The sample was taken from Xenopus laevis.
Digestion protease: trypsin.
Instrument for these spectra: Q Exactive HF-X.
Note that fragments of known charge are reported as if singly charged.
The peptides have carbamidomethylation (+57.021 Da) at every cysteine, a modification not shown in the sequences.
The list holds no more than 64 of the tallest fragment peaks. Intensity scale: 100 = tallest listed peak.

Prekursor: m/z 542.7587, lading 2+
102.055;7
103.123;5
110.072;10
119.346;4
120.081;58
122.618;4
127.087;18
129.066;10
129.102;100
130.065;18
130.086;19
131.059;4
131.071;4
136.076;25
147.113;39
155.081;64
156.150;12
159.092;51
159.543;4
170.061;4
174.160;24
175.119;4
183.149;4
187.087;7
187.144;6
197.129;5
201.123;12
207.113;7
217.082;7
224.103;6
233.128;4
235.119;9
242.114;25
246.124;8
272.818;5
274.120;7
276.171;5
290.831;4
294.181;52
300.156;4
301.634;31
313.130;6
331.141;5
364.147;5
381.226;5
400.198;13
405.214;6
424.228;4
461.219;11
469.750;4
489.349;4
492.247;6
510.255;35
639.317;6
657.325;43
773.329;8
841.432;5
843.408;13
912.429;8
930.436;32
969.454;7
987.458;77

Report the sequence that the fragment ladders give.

With a charge of 2+, the precursor at m/z 542.7587 amounts to 1083.503 Da as a neutral molecule.

y series read C-terminus first; origin at water plus a proton (19.018):
y1 147.113: +128.095 = K
y2 294.181: +147.068 = F
y4 510.255: +216.074 = perhaps D + T, or E + S (order unknown)
y5 657.325: +147.070 = F
y6 843.408: +186.083 = W
y7 930.436: +87.028 = S
y8 987.458: +57.022 = G
The whole peptide (MH+) lies 97.05 above the last y ion, matching P

From the N-terminus, the b series, with one proton (1.007) as its origin:
b2 155.081: +154.074 = perhaps G + P (order unknown)
b3 242.114: +87.033 = S

Reading, N- to C-terminus: PGSWF(216.074 Da)FK (unresolved stretches are given as masses).

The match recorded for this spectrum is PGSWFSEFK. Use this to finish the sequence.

Gap 216.074 -> SE (216.075)
The peptide's calculated mass is 1083.503 Da.

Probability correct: 0.99
Assignments: y1-H2O (129.10); y8 (987.46); b2 (155.08); F immonium (120.08); y2 (294.18); W immonium (159.09); y5 (657.33); y1 (147.11); y4 (510.26); y7 (930.44); b3 (242.11); y1-NH3 (130.09); a2 (127.09); y6 (843.41); b7-H2O (773.33); y7-H2O (912.43); int(SW-CO) (246.12); int(SE) (217.08); y8-H2O (969.45); int(SW) (274.12); E immonium (102.06); y4-H2O (492.25); y5-H2O (639.32); y3-H2O (405.21); b3-H2O (224.10); int(GSW-H2O) (313.13); y2-H2O (276.17); int(GSW) (331.14)